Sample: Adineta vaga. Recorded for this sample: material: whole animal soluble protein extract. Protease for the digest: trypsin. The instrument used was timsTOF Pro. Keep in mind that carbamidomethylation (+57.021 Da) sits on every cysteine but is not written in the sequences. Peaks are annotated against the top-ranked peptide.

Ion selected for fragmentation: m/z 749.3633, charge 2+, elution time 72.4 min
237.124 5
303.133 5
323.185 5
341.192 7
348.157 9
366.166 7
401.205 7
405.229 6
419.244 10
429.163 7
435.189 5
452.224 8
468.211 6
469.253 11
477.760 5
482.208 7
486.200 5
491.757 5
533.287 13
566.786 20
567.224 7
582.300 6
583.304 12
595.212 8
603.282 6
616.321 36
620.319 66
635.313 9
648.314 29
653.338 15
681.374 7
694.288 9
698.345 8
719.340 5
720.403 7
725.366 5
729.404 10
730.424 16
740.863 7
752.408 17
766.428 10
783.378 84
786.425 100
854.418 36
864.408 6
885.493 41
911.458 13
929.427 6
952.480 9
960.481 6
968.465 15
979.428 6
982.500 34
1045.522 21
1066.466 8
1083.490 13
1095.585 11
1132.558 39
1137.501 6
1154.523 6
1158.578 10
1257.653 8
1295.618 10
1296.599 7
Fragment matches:
341.192 y3 +HGK
469.253 y4 +Q
616.321 y5 +F
729.404 y6 +I
786.425 y7 +G
885.493 y8 +V
1045.522 y9 +C
1132.558 y10 +S
566.786 y10++
1295.618 y11 +Y
648.314 y11++
366.166 b3 +TTY
323.185 y3-H2O
452.224 y4-NH3
348.157 b3-H2O
435.189 b4-H2O
595.212 b5-H2O
694.288 b6-H2O
Peptide call: TTYSCVGIFQHGK
Confidence: 99%
Monoisotopic mass: 1496.7082 Da; Share of listed intensity explained: 40%; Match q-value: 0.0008; Observed mass: 1496.712 Da; Specificity: one end was not made by the enzyme; Residues whose order the peaks leave open: H11-K13